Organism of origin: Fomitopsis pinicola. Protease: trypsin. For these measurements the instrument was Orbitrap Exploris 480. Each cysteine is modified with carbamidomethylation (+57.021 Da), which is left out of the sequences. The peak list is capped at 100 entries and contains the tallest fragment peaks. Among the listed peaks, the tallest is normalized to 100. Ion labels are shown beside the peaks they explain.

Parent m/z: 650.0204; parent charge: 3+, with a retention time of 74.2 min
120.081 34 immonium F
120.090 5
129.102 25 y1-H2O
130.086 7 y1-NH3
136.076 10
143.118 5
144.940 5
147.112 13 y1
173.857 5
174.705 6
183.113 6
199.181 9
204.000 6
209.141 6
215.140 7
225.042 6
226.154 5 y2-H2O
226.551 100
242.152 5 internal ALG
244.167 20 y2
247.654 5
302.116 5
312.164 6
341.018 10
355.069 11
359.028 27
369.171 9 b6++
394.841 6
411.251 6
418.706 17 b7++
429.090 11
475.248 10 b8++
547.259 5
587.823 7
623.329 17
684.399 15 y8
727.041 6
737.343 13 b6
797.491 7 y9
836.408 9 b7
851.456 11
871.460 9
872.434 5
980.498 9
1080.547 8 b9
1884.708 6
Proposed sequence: TFHVDHVIMALGLGGGVPK
P(correct): 90%
Other candidates: none
Mods: none; Molecular formula: C89H142N24O23S; Monoisotopic mass: 1947.0400 Da; Measured neutral mass: 1947.039 Da